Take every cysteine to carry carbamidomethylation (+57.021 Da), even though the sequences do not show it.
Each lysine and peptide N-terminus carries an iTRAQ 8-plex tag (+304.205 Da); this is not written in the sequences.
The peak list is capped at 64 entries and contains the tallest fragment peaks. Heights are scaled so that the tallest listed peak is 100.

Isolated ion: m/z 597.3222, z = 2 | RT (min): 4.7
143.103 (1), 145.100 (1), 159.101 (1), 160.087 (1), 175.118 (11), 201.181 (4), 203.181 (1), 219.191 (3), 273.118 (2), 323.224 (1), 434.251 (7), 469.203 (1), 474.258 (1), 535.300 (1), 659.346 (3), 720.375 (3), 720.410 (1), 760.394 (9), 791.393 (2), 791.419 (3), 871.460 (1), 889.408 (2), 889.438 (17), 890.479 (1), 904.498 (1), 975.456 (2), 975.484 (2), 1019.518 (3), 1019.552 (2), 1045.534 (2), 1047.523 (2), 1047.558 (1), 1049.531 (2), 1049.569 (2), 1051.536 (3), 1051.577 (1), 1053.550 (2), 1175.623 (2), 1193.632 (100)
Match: ETGQAIDR [0.70] / ETGQALDR [0.30]
Leucine and isoleucine cannot be told apart here.
Identified fragments (first sequence):
175.118: y1
273.118: y2-NH3
434.251: b1
474.258: y4
535.300: b2
659.346: y6
720.375: b4
760.394: y7
791.419: b5
904.498: b6
1019.518: b7
1193.632: parent

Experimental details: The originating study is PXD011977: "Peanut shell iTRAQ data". Sample origin: Arachis hypogaea. Sample details: run type: fraction series; material: shell; extract: high-pH reversed-phase peptide fraction; itraq channels: mixed treatment conditions. Enzymatic digestion was performed using trypsin. Instrument: TripleTOF 5600.